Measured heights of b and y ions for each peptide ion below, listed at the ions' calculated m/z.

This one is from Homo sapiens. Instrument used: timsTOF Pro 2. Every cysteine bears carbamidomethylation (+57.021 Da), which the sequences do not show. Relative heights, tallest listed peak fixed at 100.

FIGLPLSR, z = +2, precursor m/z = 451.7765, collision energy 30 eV
261.16	17	b2
318.18	36	b3
375.24	17	y3
431.27	39	b4
472.29	83	y4
528.32	16	b5
585.37	15	y5
642.39	100	y6
755.48	17	y7

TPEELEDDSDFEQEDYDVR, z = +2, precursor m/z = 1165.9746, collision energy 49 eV
389.21	100	y3
457.19	72	b4
570.28	76	b5
667.30	54	y5
699.32	66	b6
796.35	64	y6
814.35	69	b7
929.37	72	b8
1053.45	80	y8
1402.58	59	y11

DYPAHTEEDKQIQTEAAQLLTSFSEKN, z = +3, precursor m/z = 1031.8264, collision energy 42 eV
447.19	68	b4
584.25	53	b5
624.30	29	y5
711.33	100	y6
812.38	7	y7
833.92	25	y15++
890.46	58	y16++
925.46	26	y8
928.92	35	b16++
964.44	33	b17++
1028.47	20	b18++
1038.55	28	y9
1085.01	45	b19++
1166.61	45	y10
1192.07	50	b21++
1205.09	60	y21++
1255.62	42	y22++
1427.64	35	b12
1538.77	6	y14

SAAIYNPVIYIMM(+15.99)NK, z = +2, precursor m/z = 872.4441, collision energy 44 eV
230.11	40	b3
261.16	22	y2
343.20	54	b4
408.19	20	y3
506.26	43	b5
539.23	93	y4
620.30	25	b6
652.32	41	y5
717.36	26	b7
815.38	68	y6
816.43	5	b8
928.46	26	y7
929.51	19	b9
1027.53	17	y8
1092.57	11	b10
1124.58	100	y9
1205.66	9	b11
1238.63	39	y10
1336.70	19	b12
1401.69	34	y11
1514.77	7	y12
1585.81	17	y13
1597.78	2	b14

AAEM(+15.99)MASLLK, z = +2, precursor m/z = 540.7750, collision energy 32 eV
373.28	74	y3
460.31	94	y4
531.35	100	y5
621.24	63	b6
662.39	87	y6
809.43	33	y7
938.47	92	y8

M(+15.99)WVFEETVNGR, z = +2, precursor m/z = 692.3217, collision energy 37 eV
334.12	33	b2
433.19	69	b3
546.30	61	y5
675.34	46	y6
709.30	36	b5
804.38	47	y7
951.45	100	y8
1050.52	44	y9

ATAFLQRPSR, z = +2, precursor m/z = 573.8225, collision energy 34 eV
359.20	100	y3
504.28	25	b5
756.45	86	y6
788.44	15	b7
903.52	61	y7
972.53	89	b9

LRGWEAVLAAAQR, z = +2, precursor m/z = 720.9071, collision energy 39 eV
270.19	21	b2
327.21	86	b3
445.25	49	y4
516.29	100	y5
642.34	53	b5
713.37	53	b6
799.48	58	y8
925.53	41	b8
928.52	75	y9
1067.60	21	b10
1114.60	58	y10
1171.62	73	y11
1266.70	21	b12

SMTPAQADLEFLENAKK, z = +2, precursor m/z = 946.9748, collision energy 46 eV
320.13	100	b3
589.33	93	y5
616.28	63	b6
687.31	24	b7
849.48	78	y7
978.53	51	y8
1091.61	39	y9
1277.67	66	y11
1304.62	13	b12

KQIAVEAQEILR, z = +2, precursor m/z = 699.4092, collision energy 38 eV
257.16	98	b2
370.24	77	b3
441.28	66	b4
540.35	74	b5
658.39	22	y5
669.39	98	b6
729.43	27	y6
858.47	100	y7
957.54	92	y8
1028.57	77	y9
1141.66	66	y10
1269.72	35	y11

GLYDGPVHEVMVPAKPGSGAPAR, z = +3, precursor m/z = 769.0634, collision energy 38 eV
334.18	21	b3
356.69	22	y8++
420.74	34	y9++
449.20	24	b4
471.27	10	y5
484.73	26	b9++
504.78	50	y11++
506.22	19	b5
534.26	30	b10++
558.30	26	y6
599.78	38	b11++
615.32	42	y7
649.32	40	b12++
669.37	28	y14++
697.84	26	b13++
712.37	100	y8
733.89	26	y15++
797.41	16	b15++
802.42	35	y16++
839.40	18	b8
840.47	4	y9
845.93	22	b16++
900.48	26	y18++
911.51	19	y10
928.99	25	y19++
946.47	12	b19++
968.45	6	b9
981.99	27	b20++
986.51	20	y20++
1008.56	20	y11
1066.04	28	b22++
1067.52	3	b10
1068.04	24	y21++
1198.56	20	b11
1238.67	14	y13
1297.62	32	b12
1337.74	3	y14
1394.68	4	b13
1465.71	16	b14
1466.78	5	y15
1593.81	22	b15

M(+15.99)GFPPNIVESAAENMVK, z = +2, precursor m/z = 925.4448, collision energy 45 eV
352.13	92	b3
377.22	60	y3
491.26	100	y4
773.37	76	b7
849.41	12	y8
872.43	55	b8
978.46	48	y9
1077.52	44	y10
1190.61	55	y11
1401.70	15	y13
1498.76	69	y14